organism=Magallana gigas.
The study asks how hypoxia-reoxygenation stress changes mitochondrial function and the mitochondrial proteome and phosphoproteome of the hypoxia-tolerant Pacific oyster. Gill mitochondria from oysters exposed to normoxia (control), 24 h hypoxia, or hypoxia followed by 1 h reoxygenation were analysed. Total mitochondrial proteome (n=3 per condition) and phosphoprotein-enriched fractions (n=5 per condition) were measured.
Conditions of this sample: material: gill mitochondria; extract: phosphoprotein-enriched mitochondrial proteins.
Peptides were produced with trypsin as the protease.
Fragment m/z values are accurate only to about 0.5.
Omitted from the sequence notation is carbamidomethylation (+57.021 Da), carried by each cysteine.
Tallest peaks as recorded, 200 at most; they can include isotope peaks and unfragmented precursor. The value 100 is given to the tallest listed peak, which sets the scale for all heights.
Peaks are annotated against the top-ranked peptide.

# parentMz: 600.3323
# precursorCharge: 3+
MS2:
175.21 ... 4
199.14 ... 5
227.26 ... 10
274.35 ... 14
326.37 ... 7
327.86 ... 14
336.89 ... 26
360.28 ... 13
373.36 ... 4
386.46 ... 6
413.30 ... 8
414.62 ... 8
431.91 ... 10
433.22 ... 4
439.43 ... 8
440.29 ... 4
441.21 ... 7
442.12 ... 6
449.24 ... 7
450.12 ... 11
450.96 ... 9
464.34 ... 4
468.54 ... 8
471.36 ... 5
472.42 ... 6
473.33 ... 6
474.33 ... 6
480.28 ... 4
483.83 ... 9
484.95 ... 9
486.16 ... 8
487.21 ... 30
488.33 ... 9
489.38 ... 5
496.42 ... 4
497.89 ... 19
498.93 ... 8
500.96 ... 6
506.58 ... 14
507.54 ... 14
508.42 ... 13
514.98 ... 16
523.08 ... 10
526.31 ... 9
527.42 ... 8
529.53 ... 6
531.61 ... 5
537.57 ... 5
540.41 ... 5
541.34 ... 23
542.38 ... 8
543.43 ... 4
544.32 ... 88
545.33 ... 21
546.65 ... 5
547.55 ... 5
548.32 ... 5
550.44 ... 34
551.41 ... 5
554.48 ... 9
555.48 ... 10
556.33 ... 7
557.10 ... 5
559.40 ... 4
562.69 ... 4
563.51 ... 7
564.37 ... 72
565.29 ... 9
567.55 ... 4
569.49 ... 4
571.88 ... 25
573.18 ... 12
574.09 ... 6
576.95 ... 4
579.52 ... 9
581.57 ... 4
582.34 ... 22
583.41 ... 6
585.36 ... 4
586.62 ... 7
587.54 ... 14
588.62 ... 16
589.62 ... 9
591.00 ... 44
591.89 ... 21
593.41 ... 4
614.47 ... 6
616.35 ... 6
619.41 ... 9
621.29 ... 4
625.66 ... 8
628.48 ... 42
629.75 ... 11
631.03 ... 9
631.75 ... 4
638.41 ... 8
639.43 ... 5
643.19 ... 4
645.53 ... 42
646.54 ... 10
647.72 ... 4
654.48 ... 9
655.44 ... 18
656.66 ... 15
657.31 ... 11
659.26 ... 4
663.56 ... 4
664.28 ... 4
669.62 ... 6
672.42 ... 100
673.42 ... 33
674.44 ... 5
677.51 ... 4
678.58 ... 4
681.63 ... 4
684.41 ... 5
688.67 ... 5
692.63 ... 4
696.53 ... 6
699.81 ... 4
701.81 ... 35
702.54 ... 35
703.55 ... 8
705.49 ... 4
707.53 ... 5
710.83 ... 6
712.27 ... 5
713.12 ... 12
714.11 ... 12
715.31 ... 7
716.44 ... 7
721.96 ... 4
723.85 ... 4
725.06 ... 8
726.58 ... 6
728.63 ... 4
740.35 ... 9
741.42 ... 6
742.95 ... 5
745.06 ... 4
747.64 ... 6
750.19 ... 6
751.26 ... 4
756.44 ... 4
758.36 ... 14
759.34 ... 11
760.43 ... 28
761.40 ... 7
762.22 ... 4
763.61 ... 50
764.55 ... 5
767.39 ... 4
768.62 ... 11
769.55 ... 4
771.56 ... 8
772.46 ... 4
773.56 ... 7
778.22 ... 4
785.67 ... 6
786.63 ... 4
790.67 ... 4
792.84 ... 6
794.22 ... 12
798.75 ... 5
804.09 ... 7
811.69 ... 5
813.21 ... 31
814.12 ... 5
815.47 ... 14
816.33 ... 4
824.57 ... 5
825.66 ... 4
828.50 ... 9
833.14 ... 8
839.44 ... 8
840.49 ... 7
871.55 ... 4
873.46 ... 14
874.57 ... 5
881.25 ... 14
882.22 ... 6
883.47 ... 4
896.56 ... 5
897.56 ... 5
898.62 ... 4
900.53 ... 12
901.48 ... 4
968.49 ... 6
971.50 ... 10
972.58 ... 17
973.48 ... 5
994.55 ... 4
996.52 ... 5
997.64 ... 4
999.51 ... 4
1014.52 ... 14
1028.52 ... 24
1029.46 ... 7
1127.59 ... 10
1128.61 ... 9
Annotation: y1 +R (175.21); y4 +NVV (487.21); y5 +G (544.32); y6 +Q (672.42); y6^2 (336.89); y7 +V (771.56); y8 +G (828.50); y10 +DA (1014.52); y12^2 +LM (629.75); b5 (541.34); b6 +L (654.48); b6^2 (327.86); b8 +MD (900.53); b9 +A (971.50); b10 +G (1028.52); b10^2 (514.98); b11 +V (1127.59); b11^2 (564.37); b12^2 +Q (628.48); b13^2 +G (657.31); b14^2 +N (714.11); b15^2 +V (763.61); b16^2 +V (813.21); y5-18 (526.31); b11-18^2 (555.48); y4 iso1 (488.33); b5 iso1 (542.38); y5 iso1 (545.33); y6 iso1 (673.42); y7 iso1 (772.46); b8 iso1 (901.48); b10 iso1 (1029.46); b11 iso1 (1128.61)
Leading candidate: KLDAILMDAGVQGNVVR
Confidence in the match: 0.99
Mods: none
Chemical formula: C77H135N23O24S
Theoretical neutral mass: 1797.9771 Da
Bond coverage: 12 of 16
Neutral mass: 1797.975 Da
Order taken from the database: K1-I5